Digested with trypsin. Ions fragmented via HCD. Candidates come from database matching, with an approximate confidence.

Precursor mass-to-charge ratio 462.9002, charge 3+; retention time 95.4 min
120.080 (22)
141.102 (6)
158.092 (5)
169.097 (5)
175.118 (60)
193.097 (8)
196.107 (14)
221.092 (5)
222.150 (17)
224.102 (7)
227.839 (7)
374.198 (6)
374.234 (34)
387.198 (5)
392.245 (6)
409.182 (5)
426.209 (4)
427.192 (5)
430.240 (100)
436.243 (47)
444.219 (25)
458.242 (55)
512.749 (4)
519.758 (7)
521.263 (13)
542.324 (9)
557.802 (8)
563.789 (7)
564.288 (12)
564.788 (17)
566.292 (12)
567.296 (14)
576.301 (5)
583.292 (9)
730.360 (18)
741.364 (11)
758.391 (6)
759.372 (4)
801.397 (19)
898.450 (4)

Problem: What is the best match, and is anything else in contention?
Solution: [+304.2071]-S[+79.9663]PAFRGPDR
Match probability: 99%

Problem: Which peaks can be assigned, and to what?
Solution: 175.118 is y(1); 387.198 is y(3); 444.219 is y(4); 374.198 is y(6)^2+; 458.242 is y(8)^2+; 158.092 is y(1)-NH3; 426.209 is y(4)-H2O; 427.192 is y(4)-NH3; 583.292 is y(5)-NH3; 730.360 is y(6)-NH3; 801.397 is y(7)-NH3; 898.450 is y(8)-NH3; 542.324 is b(3)-H3PO4; 557.802 is b(8)-H3PO4^2+; 430.240 is precursor-H3PO4^3+; 141.102 is int(PA-CO); 169.097 is int(PA); 120.080 is F immonium

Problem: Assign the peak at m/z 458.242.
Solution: Assignment for m/z 458.242: y(8)^2+, i.e. the last 8 residues (PAFRGPDR), charge 2+.

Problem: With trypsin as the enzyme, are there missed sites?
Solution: Cleavage was missed after R5, for a total of 1.